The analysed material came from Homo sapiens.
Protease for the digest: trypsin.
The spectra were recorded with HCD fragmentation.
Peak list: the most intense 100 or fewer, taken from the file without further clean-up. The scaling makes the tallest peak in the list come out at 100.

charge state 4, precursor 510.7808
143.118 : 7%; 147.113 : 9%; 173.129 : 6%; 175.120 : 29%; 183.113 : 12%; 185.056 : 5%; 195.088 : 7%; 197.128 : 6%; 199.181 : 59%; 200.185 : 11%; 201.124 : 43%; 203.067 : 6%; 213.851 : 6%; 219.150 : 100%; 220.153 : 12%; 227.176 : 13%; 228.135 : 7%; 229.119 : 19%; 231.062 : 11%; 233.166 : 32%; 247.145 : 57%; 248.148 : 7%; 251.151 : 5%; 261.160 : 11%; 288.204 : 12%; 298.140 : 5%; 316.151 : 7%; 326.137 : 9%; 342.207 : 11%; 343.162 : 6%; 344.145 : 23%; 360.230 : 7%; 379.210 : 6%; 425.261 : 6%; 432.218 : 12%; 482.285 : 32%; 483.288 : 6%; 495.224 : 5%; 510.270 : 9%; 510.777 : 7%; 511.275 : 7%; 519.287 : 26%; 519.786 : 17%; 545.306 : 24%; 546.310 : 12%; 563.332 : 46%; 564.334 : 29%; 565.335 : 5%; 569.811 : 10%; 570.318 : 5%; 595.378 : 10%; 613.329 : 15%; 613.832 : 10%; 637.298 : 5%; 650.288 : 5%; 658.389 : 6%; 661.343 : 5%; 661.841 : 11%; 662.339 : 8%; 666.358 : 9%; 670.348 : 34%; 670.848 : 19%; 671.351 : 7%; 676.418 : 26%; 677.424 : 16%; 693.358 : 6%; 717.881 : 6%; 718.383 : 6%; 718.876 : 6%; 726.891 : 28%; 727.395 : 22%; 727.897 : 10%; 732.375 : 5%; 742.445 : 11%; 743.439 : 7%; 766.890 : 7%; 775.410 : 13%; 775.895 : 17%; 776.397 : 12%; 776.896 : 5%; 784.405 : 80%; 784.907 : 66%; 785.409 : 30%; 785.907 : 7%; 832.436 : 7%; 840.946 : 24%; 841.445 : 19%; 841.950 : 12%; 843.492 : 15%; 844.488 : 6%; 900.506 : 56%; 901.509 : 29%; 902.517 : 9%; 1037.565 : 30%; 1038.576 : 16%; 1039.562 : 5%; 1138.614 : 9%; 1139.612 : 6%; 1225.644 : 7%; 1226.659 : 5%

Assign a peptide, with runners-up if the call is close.
VFLIDLNSTHGTFLGHIR
Conf.: confident

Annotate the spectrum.
y1 at 175.120; y2 at 288.204; y3 at 425.261; y4 at 482.285; y6 at 742.445; y7 at 843.492; y8 at 900.506; y9 at 1037.565; y9^2+ at 519.287; y10 at 1138.614; y10^2+ at 569.811; y11 at 1225.644; y11^2+ at 613.329; y12^2+ at 670.348; y13^2+ at 726.891; y14^2+ at 784.405; y15^2+ at 840.946; b2 at 247.145; b3 at 360.230; y12-H2O^2+ at 661.343; y12-NH3^2+ at 661.841; y13-H2O^2+ at 717.881; y14-NH3^2+ at 775.895; y15-NH3^2+ at 832.436; a2 at 219.150; internal HG at 195.088; internal LI-CO at 199.181; internal ID-CO at 201.124; internal LI at 227.176; internal LN at 228.135; internal ID at 229.119; internal FL-CO at 233.166; internal HI at 251.151; internal FL at 261.160; internal DLN at 343.162; internal LI-CO 13C at 200.185; a2 13C at 220.153; b2 13C at 248.148; y4 13C at 483.288; y9^2+ 13C at 519.786; y10^2+ 13C at 570.318; y11^2+ 13C at 613.832; y12-NH3^2+ 13C at 662.339; y12^2+ 13C at 670.848; y12^2+ 13C2 at 671.351; y13-H2O^2+ 13C at 718.383; y13^2+ 13C at 727.395; y13^2+ 13C2 at 727.897; y14-NH3^2+ 13C at 776.397; y14-NH3^2+ 13C2 at 776.896; y14^2+ 13C at 784.907; y14^2+ 13C2 at 785.409; y14^2+ 13C3 at 785.907; y15^2+ 13C at 841.445; y15^2+ 13C2 at 841.950; y7 13C at 844.488; y8 13C at 901.509; y8 13C2 at 902.517; y9 13C at 1038.576; y10 13C at 1139.612